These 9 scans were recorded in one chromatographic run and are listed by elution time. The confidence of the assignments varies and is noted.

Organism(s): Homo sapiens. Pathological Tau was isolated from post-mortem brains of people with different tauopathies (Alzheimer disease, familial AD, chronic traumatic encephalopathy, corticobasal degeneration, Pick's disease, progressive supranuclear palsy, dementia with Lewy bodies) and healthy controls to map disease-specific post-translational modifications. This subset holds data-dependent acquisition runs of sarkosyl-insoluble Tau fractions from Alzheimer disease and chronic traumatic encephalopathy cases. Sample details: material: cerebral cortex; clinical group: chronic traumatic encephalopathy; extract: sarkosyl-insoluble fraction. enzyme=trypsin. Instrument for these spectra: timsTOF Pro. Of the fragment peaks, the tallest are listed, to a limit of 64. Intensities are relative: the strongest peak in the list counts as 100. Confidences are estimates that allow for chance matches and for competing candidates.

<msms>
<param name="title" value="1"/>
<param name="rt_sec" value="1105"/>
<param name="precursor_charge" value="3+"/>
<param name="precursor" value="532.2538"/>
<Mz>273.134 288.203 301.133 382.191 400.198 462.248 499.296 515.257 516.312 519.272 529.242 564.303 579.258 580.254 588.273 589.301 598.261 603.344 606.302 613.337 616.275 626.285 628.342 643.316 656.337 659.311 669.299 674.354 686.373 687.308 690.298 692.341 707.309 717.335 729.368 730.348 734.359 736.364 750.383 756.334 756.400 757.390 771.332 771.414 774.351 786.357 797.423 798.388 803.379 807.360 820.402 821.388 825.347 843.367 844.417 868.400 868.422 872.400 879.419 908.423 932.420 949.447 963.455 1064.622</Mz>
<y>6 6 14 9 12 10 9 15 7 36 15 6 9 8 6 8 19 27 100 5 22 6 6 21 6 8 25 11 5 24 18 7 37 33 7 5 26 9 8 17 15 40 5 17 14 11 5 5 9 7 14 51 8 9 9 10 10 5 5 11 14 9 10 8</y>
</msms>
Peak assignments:
ion	m/z
y5	606.302
y7	821.388
y4	519.272
y6-NH3	717.335
y6	734.359
b6-H2O	669.299
b6	687.308
b5	616.275
y11(2+)	598.261
b7-H2O	756.334
b4	529.242
b2	301.133
b7	774.351
b3	400.198
y8	908.423
y3	462.248
b3-H2O	382.191
b8-H2O	843.367
y7-H2O	803.379
a6	659.311
y2	288.203
a5	588.273
a2	273.134
Suggested sequence: HYVESASSQSGC[Propionamide]LR (0.99)
PTMs: propionamide on C12
Mass error: +11.9 ppm
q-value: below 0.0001
Protein: N-terminal EF-hand calcium-binding protein 1 (NECAB1, Q8N987)
Order taken from the database: H1-Y2, L13-R14

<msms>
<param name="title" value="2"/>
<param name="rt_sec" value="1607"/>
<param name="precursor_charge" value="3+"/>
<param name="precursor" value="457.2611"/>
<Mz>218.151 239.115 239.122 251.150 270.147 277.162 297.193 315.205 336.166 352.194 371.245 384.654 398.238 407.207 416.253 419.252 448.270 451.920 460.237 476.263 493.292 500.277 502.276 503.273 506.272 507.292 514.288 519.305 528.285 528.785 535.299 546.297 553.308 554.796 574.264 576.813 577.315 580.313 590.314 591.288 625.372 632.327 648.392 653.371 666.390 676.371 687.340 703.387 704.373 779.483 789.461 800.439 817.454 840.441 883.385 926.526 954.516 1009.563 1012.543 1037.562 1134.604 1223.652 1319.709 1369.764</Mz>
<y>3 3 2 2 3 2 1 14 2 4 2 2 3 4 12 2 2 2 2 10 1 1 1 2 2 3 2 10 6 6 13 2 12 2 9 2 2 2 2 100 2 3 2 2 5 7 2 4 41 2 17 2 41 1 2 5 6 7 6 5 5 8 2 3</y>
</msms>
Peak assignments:
ion	m/z
b5	591.288
b6	704.373
b7	817.454
a7	789.461
y3	315.205
y5-H2O	535.299
y5	553.308
y4	416.253
b4	476.263
b5-NH3	574.264
b11	1223.652
b8	954.516
b9(2+)+i	528.785
b9(2+)	528.285
b10-H2O	1134.604
y6	666.390
b9-H2O	1037.562
a8	926.526
int. HTPA	407.207
y4-H2O	398.238
int. TPA	270.147
int. HT	239.115
precursor	1369.764
y2	218.151
b10(2+)+i	577.315
y7	779.483
int. HTP	336.166
b7-NH3	800.439
b10(2+)	576.813
b6-NH3	687.340
a4	448.270
y6-H2O	648.392
y5(2+)	277.162
int. IH	251.150
y3-H2O	297.193
Suggested sequence: RVYGDIIHTPAK (0.99)
PTMs: none
Mass error: +7.4 ppm
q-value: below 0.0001
Protein: Succinate-semialdehyde dehydrogenase, mitochondrial (ALDH5A1, P51649)
Order taken from the database: R1-G4

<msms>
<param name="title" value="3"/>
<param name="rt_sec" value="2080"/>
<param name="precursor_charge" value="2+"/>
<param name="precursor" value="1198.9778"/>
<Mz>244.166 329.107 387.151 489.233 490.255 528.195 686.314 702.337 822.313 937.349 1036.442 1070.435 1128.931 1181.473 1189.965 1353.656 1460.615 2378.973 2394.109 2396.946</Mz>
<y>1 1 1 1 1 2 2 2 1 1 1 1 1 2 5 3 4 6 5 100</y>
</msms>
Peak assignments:
ion	m/z
precursor	2396.946
precursor-H2O(2+)	1189.965
y13	1460.615
y6	702.337
b9	937.349
b3	387.151
b8	822.313
y20(2+)	1070.435
y2	244.166
Suggested sequence: QEESSSSSDPDADC[Propionamide]SVDVDEPK (0.90)
PTMs: propionamide on C14
Mass error: -1.5 ppm
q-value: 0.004
Protein: Ankyrin-2 (ANK2, Q01484)
Order taken from the database: Q1-E2, P10-V16, D17-E20, P21-K22

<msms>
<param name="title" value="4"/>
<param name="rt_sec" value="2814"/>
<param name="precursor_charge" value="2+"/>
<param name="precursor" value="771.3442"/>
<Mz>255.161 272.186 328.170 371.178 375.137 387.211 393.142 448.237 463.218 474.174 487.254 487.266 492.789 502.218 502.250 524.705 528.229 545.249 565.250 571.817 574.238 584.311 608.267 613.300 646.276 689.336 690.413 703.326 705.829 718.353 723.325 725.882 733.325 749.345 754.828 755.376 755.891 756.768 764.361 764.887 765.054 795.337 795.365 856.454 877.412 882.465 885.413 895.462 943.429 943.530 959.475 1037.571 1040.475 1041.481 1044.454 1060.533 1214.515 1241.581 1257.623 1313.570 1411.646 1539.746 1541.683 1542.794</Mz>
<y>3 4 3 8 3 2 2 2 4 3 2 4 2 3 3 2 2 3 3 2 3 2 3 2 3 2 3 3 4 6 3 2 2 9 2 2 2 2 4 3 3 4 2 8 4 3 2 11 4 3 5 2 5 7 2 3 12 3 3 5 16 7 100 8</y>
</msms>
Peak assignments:
ion	m/z
precursor	1541.683
y9	1214.515
y6	749.345
y10	1313.570
y8	1040.475
y11(2+)	705.829
y7	877.412
b3	328.170
b4	502.218
Suggested sequence: MPVC[Propionamide]YQC[Propionamide]LEEGK (0.90)
PTMs: propionamide on C4 and propionamide on C7
Mass error: +0.9 ppm
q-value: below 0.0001
Protein: E3 ubiquitin-protein ligase TRIM9 (TRIM9, Q9C026)
Order taken from the database: C7-K12

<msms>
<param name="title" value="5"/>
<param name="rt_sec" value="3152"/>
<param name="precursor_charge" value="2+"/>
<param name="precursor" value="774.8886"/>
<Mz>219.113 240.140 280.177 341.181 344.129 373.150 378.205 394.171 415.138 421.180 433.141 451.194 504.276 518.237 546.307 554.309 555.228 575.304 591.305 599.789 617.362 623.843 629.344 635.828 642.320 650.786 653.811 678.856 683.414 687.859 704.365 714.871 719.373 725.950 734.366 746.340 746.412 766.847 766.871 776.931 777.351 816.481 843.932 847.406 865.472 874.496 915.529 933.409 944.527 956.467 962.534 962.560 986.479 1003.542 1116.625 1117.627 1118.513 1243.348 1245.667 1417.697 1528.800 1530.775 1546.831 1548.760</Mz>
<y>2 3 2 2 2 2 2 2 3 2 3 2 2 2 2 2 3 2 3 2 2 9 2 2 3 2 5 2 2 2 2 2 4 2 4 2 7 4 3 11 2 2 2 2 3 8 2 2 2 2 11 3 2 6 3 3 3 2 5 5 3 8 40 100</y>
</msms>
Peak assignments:
ion	m/z
precursor	1548.760
y7	874.496
y8	1003.542
y10	1245.667
y9+i	1117.627
b3	433.141
y9	1116.625
y5	617.362
y4	504.276
y11-H2O(2+)	678.856
y11(2+)	687.859
Suggested sequence: C[Propionamide]EELEKEISELR (0.90)
PTMs: propionamide on C1
Mass error: +8.1 ppm
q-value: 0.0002
Protein: Protein Hook homolog 3 (HOOK3, Q86VS8)
Order taken from the database: K6-E7, S9-R12

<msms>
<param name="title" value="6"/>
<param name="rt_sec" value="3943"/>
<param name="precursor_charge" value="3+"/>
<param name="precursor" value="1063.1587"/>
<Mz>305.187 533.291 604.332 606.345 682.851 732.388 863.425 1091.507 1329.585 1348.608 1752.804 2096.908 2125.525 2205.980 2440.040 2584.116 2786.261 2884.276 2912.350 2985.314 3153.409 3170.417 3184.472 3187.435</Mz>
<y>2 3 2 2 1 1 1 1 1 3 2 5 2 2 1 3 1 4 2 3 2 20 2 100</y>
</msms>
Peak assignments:
ion	m/z
precursor	3187.435
b19	2096.908
y12	1348.608
y5	533.291
b23	2584.116
y27	2912.350
b16	1752.804
y3	305.187
y20	2205.980
y6	604.332
y7	732.388
y10	1091.507
b12(2+)	682.851
y8	863.425
Suggested sequence: C[Propionamide]TAGQILSHPWVSDDASQENNMQAEVTGK (0.90)
PTMs: propionamide on C1
Mass error: +6.2 ppm
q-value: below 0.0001
Protein: Serine/threonine-protein kinase DCLK2 (DCLK2, Q8N568)
Order taken from the database: C1-T2, A3-H9, P10-V12, S13-A16, Q18-E19, E25-V26, T27-K29

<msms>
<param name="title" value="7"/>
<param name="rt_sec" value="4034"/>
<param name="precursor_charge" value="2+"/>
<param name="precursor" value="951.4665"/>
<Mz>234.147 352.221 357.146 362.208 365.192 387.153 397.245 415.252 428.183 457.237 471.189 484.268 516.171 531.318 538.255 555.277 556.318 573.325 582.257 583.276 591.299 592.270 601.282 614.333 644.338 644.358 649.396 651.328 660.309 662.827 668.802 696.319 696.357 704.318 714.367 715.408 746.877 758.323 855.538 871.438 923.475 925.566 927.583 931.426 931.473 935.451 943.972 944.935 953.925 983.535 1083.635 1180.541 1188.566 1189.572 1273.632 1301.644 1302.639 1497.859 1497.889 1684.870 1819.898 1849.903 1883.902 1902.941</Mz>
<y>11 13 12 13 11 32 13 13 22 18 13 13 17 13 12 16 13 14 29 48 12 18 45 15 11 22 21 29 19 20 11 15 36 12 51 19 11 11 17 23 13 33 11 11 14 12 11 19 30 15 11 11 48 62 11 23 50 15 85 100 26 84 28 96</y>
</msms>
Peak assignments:
ion	m/z
y10+i	1189.572
b6	714.367
y10	1188.566
b5-H2O	583.276
b5	601.282
b6-H2O	696.357
b3	387.153
y11(2+)	651.328
y11	1301.644
Suggested sequence: EEQTILPGDNLITEC[Propionamide]R (0.60)

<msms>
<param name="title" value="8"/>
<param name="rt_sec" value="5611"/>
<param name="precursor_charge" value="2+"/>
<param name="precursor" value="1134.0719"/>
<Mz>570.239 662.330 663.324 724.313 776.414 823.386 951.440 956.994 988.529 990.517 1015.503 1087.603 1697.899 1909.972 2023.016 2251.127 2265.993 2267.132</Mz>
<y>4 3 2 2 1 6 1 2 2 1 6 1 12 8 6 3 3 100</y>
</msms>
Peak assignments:
ion	m/z
precursor	2267.132
y16	1697.899
y18	1909.972
b8	823.386
b5	570.239
y5	662.330
y8	988.529
b7	724.313
b9	951.440
y9	1087.603
Suggested sequence: LEDPDPGVQSAAVNVIC[Propionamide]ELAR (0.90)
PTMs: propionamide on C17
Mass error: +1.3 ppm
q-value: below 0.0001
Protein: AP-3 complex subunit delta-1 (AP3D1, O14617)
Order taken from the database: L1-D3, P4-D5, P6-G7, S10-A12, N14-I16, C17-R21

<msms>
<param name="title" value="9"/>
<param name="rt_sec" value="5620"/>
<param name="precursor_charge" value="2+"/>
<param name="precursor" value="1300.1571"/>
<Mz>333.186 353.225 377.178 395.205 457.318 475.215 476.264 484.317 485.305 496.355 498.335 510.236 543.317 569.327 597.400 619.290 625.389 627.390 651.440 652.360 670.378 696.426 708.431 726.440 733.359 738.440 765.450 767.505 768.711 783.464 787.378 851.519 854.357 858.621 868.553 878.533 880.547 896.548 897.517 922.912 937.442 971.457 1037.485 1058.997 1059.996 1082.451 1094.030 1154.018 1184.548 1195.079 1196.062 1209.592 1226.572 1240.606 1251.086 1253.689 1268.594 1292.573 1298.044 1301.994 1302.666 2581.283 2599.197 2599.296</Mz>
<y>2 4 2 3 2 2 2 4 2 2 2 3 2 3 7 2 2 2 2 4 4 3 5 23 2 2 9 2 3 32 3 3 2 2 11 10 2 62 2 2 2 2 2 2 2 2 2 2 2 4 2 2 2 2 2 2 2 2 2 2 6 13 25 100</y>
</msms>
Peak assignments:
ion	m/z
precursor	2599.296
b9	896.548
b8	783.464
b7	726.440
a9	868.553
b9-H2O	878.533
b8-H2O	765.450
b6	597.400
b7-H2O	708.431
b5	484.317
y4	510.236
y3	395.205
y8	971.457
y17(2+)	937.442
y20(2+)	1094.030
Suggested sequence: VLLSAIEGIPGSDYVNANYIDGYR (0.90)
PTMs: none
Mass error: +1.2 ppm
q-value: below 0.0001
Protein: Receptor-type tyrosine-protein phosphatase delta (PTPRD, P23468)
Order taken from the database: V1-S4, P10-N16, A17-I20, G22-R24